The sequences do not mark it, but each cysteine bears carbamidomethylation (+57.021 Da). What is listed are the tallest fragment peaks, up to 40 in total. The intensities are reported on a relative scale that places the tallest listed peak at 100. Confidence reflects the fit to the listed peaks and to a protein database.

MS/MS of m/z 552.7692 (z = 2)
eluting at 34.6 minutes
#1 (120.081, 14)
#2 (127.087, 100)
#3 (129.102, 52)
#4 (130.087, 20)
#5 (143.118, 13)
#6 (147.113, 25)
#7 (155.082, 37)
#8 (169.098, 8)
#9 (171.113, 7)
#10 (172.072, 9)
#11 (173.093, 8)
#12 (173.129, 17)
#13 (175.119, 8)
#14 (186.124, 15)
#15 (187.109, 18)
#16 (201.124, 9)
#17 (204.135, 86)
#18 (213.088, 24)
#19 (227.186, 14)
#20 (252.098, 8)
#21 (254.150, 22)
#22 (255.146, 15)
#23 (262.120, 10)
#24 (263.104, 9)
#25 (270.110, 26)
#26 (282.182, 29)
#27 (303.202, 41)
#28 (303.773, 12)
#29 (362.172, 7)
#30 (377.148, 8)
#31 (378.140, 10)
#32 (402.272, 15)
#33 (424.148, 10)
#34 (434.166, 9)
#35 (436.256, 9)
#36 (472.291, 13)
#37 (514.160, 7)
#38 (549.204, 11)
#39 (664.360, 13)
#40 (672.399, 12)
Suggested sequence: GPDGNFDVVGK
Match probability: 0.99
Modifications: none; Mass error: -0.8 ppm; Cleavages seen: 7 of 10; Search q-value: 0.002; Stretches of unproven order: G1-P2, G4-N5, F6-D7
Matched peaks: 120.081 is immonium F; 127.087 is a2; 129.102 is y1-18; 130.087 is y1-17; 147.113 is y1; 155.082 is b2; 172.072 is internal GN; 186.124 is y2-18; 187.109 is y2-17; 204.135 is y2; 213.088 is internal PD; 252.098 is b3-18; 262.120 is internal NF; 263.104 is internal FD; 270.110 is b3; 303.202 is y3; 362.172 is internal FDV; 377.148 is internal NFD; 402.272 is y4; 424.148 is b5-17; 434.166 is internal DGNF; 664.360 is y6

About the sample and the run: Species: Drosophila melanogaster. Experimental condition: extract: affinity pull-down. The proteins had been digested by trypsin. Instrument: Q Exactive (fragmentation by HCD).